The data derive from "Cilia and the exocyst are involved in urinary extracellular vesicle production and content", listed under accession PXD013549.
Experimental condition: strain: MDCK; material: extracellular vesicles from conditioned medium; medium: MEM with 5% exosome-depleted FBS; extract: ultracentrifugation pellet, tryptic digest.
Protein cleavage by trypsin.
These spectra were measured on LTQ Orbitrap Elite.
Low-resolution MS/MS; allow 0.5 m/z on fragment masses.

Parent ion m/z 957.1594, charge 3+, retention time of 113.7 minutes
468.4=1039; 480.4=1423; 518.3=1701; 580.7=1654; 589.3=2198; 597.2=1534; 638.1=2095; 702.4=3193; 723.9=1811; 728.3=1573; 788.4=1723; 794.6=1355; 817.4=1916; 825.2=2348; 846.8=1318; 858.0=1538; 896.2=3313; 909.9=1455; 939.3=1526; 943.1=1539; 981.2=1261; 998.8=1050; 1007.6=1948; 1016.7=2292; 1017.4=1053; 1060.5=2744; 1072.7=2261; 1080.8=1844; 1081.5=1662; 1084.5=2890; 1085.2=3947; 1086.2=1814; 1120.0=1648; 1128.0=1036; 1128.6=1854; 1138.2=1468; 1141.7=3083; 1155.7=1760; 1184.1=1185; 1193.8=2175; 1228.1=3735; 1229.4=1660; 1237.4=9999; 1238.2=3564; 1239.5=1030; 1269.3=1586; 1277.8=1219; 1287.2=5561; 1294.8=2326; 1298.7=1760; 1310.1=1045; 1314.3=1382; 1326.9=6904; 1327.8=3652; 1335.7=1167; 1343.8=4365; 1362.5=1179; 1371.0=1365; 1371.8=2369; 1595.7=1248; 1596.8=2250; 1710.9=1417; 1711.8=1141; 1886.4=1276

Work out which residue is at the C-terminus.
Lysine, written K.

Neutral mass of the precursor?
Taking the proton mass 1.00728 off the m/z and then multiplying by 3 gives 2868.456 Da.

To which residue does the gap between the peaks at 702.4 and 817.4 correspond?
Between the peaks lies a gap of 115.0, matching aspartate (D), for which the residue mass is 115.0.

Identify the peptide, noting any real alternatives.
  AILVSLLQANRDEGDDVDKDLAGQDAK (prob. 0.99)

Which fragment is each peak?
1237.4 (y23++), 1326.9 (b25++), 1228.1 (y23-H2O++), 896.2 (y25+++), 702.4 (y7), 1084.5 (b20++), 1060.5 (y10), 825.2 (y23+++), 1294.8 (b12), 1016.7 (y19++), 589.3 (y6), 1193.8 (y22++), 638.1 (y12++), 1007.6 (y19-H2O++), 817.4 (y8), 1080.8 (y20++), 723.9 (y14++), 788.4 (y15++), 518.3 (y5), 1269.3 (b24++), 597.2 (b6), 1710.9 (b16), 981.2 (y18++), 1277.8 (y24-H2O++ or b12-NH3), 1362.5 (b26++), 1711.8 (b16 isotope)

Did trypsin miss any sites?
missed=2; after R11 and K19.